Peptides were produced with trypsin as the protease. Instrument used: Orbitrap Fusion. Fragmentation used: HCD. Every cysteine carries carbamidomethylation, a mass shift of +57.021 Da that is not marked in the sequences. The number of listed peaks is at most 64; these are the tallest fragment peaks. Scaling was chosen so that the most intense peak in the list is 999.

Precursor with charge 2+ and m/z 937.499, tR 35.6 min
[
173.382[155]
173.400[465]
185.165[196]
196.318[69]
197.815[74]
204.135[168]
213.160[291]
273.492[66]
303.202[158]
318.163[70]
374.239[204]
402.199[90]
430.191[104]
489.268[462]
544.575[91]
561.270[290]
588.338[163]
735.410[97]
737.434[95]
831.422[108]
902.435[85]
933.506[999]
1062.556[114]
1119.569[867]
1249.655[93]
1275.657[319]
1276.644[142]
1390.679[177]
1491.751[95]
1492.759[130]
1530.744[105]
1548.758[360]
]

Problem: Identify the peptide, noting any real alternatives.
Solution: VLIGTN[+0.9840]GVGEPTFVN[+0.9840]AVGK, strong

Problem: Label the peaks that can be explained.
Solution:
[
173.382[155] unassigned
173.400[465] unassigned
185.165[196] a2
196.318[69] unassigned
197.815[74] unassigned
204.135[168] y2
213.160[291] b2
273.492[66] unassigned
303.202[158] y3
318.163[70] unassigned
374.239[204] y4
402.199[90] unassigned
430.191[104] unassigned
489.268[462] y5
544.575[91] unassigned
561.270[290] unassigned
588.338[163] y6
735.410[97] y7
737.434[95] unassigned
831.422[108] y17++
902.435[85] unassigned
933.506[999] y9
1062.556[114] y10
1119.569[867] y11
1249.655[93] unassigned
1275.657[319] y13
1276.644[142] unassigned
1390.679[177] y14
1491.751[95] y15
1492.759[130] y15 13C
1530.744[105] y16-H2O
1548.758[360] y16
]